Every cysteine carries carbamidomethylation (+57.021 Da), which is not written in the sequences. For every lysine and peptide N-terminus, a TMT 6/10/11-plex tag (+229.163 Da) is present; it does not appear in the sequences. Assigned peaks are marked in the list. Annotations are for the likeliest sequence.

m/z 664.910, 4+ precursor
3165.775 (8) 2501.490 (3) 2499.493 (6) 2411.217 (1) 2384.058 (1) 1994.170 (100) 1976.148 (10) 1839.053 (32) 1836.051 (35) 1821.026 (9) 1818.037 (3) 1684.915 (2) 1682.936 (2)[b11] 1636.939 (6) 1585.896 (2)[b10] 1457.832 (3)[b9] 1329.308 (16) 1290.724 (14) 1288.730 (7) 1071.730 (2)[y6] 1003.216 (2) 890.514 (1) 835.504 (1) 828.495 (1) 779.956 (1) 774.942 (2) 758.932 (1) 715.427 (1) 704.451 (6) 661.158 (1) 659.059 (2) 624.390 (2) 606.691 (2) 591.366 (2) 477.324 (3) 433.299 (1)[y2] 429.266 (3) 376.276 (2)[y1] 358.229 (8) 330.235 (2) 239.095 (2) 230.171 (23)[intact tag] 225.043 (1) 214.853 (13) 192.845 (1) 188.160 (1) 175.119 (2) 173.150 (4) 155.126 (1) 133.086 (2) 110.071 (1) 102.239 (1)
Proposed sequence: INKAVSEEQQPALKGK
Assignment confidence: fairly high
Other candidates: nothing close
Monoisotopic mass: 2655.6095 Da
Bonds covered: 5 of 15
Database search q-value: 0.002
Protein's organism: Homo sapiens
Precursor neutral mass: 2655.611 Da
Order not fixed by the main ion series: I1-Q9, A12-K14

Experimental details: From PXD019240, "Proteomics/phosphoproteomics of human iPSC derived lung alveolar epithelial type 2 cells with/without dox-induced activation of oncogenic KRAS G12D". Origin (species): Homo sapiens. Recorded for this sample: strain: iPSC line with NKX2-1 GFP and SFTPC tdTomato reporters; material: iPSC-derived alveolar epithelial type 2 cells; genotype: doxycycline-inducible KRAS G12D in AAVS1; extract: whole proteome; tmt mix: doxycycline vs vehicle. enzyme=trypsin. The spectra were recorded on Q Exactive HF-X. The peak lists were processed by MaxQuant, which moves fragments of known charge to their 1+ m/z.